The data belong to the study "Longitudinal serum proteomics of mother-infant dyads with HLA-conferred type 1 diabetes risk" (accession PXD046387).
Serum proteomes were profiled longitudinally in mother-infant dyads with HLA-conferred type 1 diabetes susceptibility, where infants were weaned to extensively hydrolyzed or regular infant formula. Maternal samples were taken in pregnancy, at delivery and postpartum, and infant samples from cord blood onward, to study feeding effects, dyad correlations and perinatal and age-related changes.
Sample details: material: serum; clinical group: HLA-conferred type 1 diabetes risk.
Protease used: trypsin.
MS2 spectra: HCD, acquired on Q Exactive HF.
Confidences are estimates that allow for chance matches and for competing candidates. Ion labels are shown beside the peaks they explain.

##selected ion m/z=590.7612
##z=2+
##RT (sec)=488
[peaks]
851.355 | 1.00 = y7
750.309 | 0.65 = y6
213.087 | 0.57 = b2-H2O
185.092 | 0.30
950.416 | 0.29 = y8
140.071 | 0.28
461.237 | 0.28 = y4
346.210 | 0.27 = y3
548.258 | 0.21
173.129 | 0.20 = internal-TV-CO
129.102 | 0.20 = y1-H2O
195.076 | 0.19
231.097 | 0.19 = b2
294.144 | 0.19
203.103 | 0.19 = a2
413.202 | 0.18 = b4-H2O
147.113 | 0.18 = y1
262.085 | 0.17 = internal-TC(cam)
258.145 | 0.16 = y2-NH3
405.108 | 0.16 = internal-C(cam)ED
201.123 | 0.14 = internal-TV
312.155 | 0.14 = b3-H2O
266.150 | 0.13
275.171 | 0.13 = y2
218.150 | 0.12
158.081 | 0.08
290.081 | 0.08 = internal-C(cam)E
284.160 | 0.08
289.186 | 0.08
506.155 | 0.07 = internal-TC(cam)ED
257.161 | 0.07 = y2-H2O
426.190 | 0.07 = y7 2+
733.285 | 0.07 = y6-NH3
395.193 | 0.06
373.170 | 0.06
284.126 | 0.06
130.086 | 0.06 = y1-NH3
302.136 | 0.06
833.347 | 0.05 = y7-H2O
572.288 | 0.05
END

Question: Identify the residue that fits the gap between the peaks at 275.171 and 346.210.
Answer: The step is 71.039; alanine (A) has residue mass 71.037 and matches it.

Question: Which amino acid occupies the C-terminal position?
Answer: Residue: lysine (K).

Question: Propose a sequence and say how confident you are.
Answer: ETVTC(cam)EDAQK, probability 0.99

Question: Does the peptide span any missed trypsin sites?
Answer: The peptide contains none.

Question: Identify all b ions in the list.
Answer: b2.

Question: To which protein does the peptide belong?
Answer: Mannose-binding protein C (MBL2, P11226), residues 21 to 30.

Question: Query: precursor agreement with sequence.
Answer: Calculated m/z: 590.7612; error: +0.1 ppm.